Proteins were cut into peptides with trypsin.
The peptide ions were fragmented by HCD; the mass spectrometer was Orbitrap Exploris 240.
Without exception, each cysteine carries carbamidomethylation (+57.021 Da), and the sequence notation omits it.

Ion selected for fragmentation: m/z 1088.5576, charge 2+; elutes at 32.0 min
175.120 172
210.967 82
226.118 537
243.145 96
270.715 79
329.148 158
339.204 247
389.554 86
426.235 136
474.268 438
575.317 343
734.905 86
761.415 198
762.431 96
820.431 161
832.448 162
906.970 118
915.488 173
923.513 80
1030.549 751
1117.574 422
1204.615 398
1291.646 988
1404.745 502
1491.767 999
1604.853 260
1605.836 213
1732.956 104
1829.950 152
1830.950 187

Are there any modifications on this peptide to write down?
No, there is none to report.

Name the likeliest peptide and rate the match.
GTTSPQLSLSSSPTASVTPTTR
ID confidence: near certain
Other possibilities: none found

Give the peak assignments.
{"175.12": "y1", "226.12": "PQ internal", "329.15": "b4-H2O", "339.20": "PQL internal", "426.24": "SPQL internal", "474.27": "y4", "575.32": "y5", "761.42": "y7", "832.45": "y8", "906.97": "y18-NH3 2+", "915.49": "y18 2+", "1030.55": "y10", "1117.57": "y11", "1204.62": "y12", "1291.65": "y13", "1404.75": "y14", "1491.77": "y15", "1604.85": "y16", "1829.95": "y18", "1830.95": "y18 iso1"}

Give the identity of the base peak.
m/z 1491.767 is labelled y15, which refers to the last 15 residues (SLSSSPTASVTPTTR), charge 1+.

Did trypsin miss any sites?
None.

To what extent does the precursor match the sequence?
-0.6 ppm, based on a calculated m/z of 1088.5582.